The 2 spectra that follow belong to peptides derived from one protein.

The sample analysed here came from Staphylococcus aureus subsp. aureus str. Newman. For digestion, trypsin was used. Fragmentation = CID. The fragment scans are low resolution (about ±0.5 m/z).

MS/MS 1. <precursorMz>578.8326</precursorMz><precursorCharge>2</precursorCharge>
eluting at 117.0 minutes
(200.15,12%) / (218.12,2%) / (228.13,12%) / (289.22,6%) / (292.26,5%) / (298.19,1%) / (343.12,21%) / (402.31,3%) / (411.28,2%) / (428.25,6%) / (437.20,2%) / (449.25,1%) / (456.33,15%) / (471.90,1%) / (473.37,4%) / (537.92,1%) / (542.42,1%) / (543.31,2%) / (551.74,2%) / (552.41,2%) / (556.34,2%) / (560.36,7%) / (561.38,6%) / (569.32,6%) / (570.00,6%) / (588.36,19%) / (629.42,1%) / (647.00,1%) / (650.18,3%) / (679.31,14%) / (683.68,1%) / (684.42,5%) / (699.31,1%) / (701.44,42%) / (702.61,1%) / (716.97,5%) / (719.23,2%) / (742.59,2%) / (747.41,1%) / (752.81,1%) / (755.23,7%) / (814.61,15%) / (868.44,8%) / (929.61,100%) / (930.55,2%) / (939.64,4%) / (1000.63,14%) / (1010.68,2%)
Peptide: [Carbamidomethyl]-VADILDAIAAK (fairly high)
Labelled peaks: y3 = 289.22 | y4 = 402.31 | y5 = 473.37 | y6 = 588.36 | y7 = 701.44 | y8 = 814.61 | y9 = 929.61 | y10 = 1000.63 | b2 = 228.13 | b3 = 343.12 | b4 = 456.33 | b5 = 569.32 | b8 = 868.44 | b9 = 939.64 | a4 = 428.25 | a2 or y2-H2O = 200.15 | parent-H2O²⁺ = 570.00 | y7 13C = 702.61 | y9 13C = 930.55

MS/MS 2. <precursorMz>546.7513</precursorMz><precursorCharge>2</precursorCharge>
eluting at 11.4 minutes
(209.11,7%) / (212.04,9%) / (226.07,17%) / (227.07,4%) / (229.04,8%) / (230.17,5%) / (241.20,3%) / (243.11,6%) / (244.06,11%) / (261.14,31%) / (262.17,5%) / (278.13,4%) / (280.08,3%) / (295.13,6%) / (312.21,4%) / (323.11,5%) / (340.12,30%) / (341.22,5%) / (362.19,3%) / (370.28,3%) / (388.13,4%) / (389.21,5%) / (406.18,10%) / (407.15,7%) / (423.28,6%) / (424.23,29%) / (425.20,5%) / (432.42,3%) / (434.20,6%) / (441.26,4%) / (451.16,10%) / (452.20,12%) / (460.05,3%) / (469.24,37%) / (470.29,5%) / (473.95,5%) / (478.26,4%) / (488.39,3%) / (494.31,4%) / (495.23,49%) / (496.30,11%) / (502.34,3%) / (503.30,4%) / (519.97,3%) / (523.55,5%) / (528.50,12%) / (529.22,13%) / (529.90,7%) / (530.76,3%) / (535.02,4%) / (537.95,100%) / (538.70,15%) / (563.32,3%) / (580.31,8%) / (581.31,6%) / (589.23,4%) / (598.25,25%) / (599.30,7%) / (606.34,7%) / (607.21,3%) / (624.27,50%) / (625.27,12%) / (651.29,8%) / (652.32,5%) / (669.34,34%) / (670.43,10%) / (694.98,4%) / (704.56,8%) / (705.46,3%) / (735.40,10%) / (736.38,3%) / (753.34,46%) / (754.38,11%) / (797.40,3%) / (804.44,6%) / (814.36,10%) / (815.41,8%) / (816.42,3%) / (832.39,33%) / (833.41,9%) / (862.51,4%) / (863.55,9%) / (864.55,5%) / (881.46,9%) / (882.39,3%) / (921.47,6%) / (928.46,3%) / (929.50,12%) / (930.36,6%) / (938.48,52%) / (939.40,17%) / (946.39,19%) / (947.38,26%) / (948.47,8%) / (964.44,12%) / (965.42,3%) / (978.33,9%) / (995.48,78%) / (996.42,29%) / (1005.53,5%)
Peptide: PGGQEEAYNK (high)
Labelled peaks: y2 = 261.14 | y3 = 424.23 | y4 = 495.23 | y5 = 624.27 | y6 = 753.34 | y7 = 881.46 | y8 = 938.48 | y9 = 995.48 | b3 = 212.04 | b4 = 340.12 | b5 = 469.24 | b6 = 598.25 | b7 = 669.34 | b8 = 832.39 | b9 = 946.39 | y2-H2O = 243.11 | y2-NH3 = 244.06 | y3-H2O = 406.18 | y4-NH3 = 478.26 | y5-H2O = 606.34 | b4-NH3 = 323.11 | b5-H2O = 451.16 | b5-NH3 = 452.20 | b6-H2O = 580.31 | b7-H2O = 651.29 | b8-H2O = 814.36 | b9-H2O = 928.46 | a4 = 312.21 | parent-H2O²⁺ = 537.95 | y3 13C = 425.20 | b5 13C = 470.29 | y4 13C = 496.30 | b6 13C = 599.30 | y5 13C = 625.27 | b7 13C = 670.43 | y6 13C = 754.38 | b8 13C = 833.41 | y7 13C = 882.39 | y8 13C = 939.40 | y9 13C = 996.42

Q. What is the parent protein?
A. 6-phosphogluconate dehydrogenase, decarboxylating (gnd, Q931R3).

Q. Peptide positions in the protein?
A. PGGQEEAYNK (141-150), VADILDAIAAK (151-161).

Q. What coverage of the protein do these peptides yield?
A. 21 of 468 residues covered (4%).